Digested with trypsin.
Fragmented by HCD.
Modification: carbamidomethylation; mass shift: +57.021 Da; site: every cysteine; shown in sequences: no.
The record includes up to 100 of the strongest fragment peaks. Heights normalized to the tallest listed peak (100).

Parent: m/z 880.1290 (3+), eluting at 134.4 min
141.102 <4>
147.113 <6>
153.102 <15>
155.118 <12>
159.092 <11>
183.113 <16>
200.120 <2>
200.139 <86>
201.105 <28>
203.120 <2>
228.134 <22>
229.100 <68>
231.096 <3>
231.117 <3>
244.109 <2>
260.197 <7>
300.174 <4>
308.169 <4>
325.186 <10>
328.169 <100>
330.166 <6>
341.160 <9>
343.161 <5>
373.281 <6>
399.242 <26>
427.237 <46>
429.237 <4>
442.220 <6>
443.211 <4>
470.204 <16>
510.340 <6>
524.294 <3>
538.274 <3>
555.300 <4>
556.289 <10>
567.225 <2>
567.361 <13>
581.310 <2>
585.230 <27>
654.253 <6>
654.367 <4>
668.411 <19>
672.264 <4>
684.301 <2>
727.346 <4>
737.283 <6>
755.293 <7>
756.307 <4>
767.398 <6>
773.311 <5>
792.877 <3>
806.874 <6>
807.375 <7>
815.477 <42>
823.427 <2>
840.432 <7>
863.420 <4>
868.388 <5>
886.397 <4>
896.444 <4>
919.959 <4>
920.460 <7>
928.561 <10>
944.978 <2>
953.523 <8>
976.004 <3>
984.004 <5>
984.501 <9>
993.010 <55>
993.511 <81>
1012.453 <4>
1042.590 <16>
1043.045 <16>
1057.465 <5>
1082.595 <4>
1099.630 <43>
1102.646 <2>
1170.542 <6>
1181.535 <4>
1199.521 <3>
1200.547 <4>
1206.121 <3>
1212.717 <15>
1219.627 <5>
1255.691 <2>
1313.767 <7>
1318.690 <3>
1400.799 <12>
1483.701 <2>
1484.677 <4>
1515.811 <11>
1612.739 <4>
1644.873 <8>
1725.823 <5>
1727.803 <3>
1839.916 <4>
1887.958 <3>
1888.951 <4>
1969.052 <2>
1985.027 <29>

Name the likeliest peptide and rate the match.
NLPMVVPGWEDSTLGNIFTGHIIK
Conf.: 99%
Other candidates: none

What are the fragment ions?
| m/z | ion |
|---|---|
| 147.11 | y1 |
| 260.20 | y2 |
| 373.28 | y3 |
| 510.34 | y4 |
| 567.36 | y5 |
| 668.41 | y6 |
| 815.48 | y7 |
| 928.56 | y8 |
| 1042.59 | y9 |
| 1099.63 | y10 |
| 1212.72 | y11 |
| 1313.77 | y12 |
| 1400.80 | y13 |
| 1515.81 | y14 |
| 1644.87 | y15 |
| 1887.96 | y17 |
| 1985.03 | y18 |
| 993.01 | y18++ |
| 1206.12 | y22++ |
| 228.13 | b2 |
| 325.19 | b3 |
| 555.30 | b5 |
| 654.37 | b6 |
| 399.24 | y7-H2O++ |
| 1082.60 | y10-NH3 |
| 984.00 | y18-H2O++ |
| 984.50 | y18-NH3++ |
| 538.27 | b5-NH3 |
| 200.14 | a2 |
| 201.11 | int. PM-CO |
| 203.12 | int. MV-CO |
| 229.10 | int. PM |
| 231.12 | int. MV |
| 244.11 | int. GW |
| 308.17 | int. GHI |
| 328.17 | int. PMV |
| 341.16 | int. PGW |
| 427.24 | int. PMVV |
| 470.20 | int. PGWE |
| 524.29 | int. PMVVP |
| 581.31 | int. PMVVPG |
| 585.23 | int. PGWED |
| 672.26 | int. PGWEDS |
| 159.09 | immonium W |
| 993.51 | y18++ iso1 |
| 1888.95 | y17 iso1 |